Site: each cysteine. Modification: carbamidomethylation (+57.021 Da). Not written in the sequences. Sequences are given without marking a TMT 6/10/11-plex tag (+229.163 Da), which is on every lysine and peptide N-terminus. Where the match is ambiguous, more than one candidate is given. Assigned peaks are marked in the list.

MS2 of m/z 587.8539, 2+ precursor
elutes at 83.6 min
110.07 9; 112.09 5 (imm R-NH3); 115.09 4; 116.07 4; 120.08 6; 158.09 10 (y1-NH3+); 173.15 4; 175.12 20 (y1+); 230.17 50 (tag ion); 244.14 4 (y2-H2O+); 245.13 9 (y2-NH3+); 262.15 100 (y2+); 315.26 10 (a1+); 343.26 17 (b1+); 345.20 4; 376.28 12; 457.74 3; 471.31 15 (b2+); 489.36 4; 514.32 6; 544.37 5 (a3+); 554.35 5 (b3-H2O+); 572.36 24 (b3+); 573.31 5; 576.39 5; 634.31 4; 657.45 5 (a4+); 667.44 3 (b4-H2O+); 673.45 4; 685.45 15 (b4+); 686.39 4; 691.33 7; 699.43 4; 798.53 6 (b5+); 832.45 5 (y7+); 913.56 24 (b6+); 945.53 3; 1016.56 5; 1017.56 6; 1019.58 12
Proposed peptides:
1. LQTIIDSR - confident, 99%
Mods: only the fixed ones; Formula: C48[13C]4H92N13[15N]O16; Calculated monoisotopic mass: 1173.6920 Da; Mass error: +1.0 ppm; Protein: Eukaryotic translation initiation factor 3 subunit C (NIP1, P32497); Precursor neutral mass: 1173.693 Da; Residues the ladder does not order: none

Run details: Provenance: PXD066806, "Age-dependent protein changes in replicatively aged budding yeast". Sample from Saccharomyces cerevisiae. Sample conditions: strain: BY4743 (diploid); material: isolated nuclei. The proteins underwent trypsin digestion. Instrument for these spectra: Q Exactive.